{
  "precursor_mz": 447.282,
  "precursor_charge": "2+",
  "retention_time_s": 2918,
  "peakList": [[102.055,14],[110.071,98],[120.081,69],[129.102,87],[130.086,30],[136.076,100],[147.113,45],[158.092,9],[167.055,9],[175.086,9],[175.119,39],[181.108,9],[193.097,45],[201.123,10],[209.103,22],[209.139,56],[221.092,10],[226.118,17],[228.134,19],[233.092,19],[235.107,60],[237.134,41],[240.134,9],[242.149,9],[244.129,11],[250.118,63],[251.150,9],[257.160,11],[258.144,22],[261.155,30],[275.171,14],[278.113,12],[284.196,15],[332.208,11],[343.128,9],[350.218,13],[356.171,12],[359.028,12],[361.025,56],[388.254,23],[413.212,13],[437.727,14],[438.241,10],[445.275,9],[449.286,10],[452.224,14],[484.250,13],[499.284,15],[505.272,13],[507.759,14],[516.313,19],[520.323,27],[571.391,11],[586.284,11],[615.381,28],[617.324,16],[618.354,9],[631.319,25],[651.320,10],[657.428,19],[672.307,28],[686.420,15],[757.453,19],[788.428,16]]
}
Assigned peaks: y1 +K at 147.113, y2 +N at 261.155, y4 +AI at 445.275, y6 +IV at 657.428, b2 +HV at 237.134, b3 +I at 350.218, b4 +V at 449.286, b5 +A at 520.323, y1-H2O at 129.102, y1-NH3 at 130.086, y2-NH3 at 244.129, b3-H2O at 332.208, a2 at 209.139, int. IVA at 284.196, imm. H at 110.071
Proposed peptide: HVIVAINK
Chance of being right: 75%
Alternative assignments: HVLVAINK 25%
Neutral mass: 892.549 Da

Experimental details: Recorded for this sample: organism: microbial mat metagenome (Epsilon- and Gammaproteobacteria); material: filamentous microbial biofilm; setting: shallow-water marine gas vent, about 3 m depth; extract: total protein, Laemmli buffer and urea, in-gel trypsin digest; method: label-free nanoLC-MS/MS, C18, Q Exactive HF, data-dependent acquisition. Digestion of the proteins employed trypsin.